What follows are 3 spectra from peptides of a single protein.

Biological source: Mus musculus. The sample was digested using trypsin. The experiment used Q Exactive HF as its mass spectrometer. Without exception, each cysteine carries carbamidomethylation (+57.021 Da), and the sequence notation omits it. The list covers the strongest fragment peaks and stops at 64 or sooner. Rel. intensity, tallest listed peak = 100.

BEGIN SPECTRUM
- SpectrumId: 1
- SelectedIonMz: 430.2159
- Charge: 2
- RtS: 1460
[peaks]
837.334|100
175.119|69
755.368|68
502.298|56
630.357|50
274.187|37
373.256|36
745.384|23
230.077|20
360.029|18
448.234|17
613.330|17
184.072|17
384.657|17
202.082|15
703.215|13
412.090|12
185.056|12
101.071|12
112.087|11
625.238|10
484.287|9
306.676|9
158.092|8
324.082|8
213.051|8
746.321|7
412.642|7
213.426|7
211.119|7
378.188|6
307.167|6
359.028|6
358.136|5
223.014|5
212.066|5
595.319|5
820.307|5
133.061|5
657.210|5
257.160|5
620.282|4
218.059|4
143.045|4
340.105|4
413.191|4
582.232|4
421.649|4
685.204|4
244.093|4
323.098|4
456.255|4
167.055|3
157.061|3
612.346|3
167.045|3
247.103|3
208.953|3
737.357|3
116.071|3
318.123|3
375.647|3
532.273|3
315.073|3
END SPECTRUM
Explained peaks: 101.071 Imm-Q | 112.087 Imm-R-NH3 | 158.092 y1-NH3 | 175.119 y1 | 202.082 a2 | 212.066 b2-H2O | 213.051 b2-NH3 | 230.077 b2 | 244.093 int DQ | 257.160 y2-NH3 | 274.187 y2 | 306.676 y5-H2O 2+ | 307.167 y5-NH3 2+ | 358.136 b3 | 373.256 y3 | 484.287 y4-H2O | 502.298 y4 | 612.346 y5-H2O | 613.330 y5-NH3 | 630.357 y5 | 745.384 y6
Top hit: NDQEVVR [almost certain]

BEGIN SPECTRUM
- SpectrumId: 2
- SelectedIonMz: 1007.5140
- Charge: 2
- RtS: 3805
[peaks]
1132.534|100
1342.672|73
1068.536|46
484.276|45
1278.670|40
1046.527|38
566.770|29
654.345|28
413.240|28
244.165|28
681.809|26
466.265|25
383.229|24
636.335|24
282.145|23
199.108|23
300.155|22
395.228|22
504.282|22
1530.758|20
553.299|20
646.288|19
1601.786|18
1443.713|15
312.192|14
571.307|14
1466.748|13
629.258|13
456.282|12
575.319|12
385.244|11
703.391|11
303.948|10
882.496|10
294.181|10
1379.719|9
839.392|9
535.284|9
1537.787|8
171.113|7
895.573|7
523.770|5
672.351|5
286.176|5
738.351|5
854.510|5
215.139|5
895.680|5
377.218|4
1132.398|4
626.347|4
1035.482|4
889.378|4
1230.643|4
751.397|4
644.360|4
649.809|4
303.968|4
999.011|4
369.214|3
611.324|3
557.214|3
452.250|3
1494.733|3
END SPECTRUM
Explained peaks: 171.113 a2 | 199.108 b2 | 215.139 int TL | 244.165 y2 | 282.145 b3-H2O | 286.176 int TLA | 294.181 int PTL-H2O | 300.155 b3 | 312.192 int PTL | 383.229 int PTLA | 385.244 a4 | 395.228 b4-H2O | 413.240 b4 | 456.282 a5 | 466.265 b5-H2O | 484.276 b5 | 504.282 y4 | 553.299 b6-H2O | 566.770 y10 2+ | 571.307 b6 | 575.319 y5 | 629.258 int PPM[Oxidation]SEA | 644.360 a7 | 654.345 b7-H2O | 672.351 b7 | 751.397 b8-H2O | 882.496 b9 | 1035.482 y9 | 1068.536 y10-CH4SO | 1132.534 y10 | 1278.670 y12-CH4SO | 1342.672 y12 | 1379.719 y13-CH4SO | 1443.713 y13 | 1466.748 y14-CH4SO | 1530.758 y14 | 1537.787 y15-CH4SO | 1601.786 y15
Top hit: TPTLASTPIPPM[Oxidation]SEAPYPK [almost certain]

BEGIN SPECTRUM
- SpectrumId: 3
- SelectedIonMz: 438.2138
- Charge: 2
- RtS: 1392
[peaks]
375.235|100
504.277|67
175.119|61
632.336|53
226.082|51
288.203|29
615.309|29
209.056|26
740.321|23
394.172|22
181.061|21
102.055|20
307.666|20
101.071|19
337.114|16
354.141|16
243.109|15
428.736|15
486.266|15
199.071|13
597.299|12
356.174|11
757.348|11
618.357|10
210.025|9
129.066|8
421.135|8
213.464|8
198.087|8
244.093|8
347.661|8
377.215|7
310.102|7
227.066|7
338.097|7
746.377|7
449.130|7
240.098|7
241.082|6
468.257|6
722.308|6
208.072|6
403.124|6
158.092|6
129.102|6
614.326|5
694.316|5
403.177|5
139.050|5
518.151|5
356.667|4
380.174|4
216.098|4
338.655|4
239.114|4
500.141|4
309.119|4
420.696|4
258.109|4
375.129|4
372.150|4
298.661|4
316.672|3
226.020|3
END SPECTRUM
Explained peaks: 101.071 Imm-Q | 102.055 a1 | 158.092 y1-NH3 | 175.119 y1 | 216.098 a2 | 226.082 b2-H2O | 227.066 b2-NH3 | 240.098 int QE-H2O | 243.109 int NQ | 244.093 b2 | 258.109 int QE | 288.203 y2 | 307.666 y5-H2O 2+ | 316.672 y5 2+ | 354.141 b3-H2O | 372.150 b3 | 375.235 y3 | 486.266 y4-H2O | 504.277 y4 | 614.326 y5-H2O | 615.309 y5-NH3 | 632.336 y5 | 746.377 y6
Top hit: ENQESLR [almost certain]

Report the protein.
Nestin (Nes, Q6P5H2).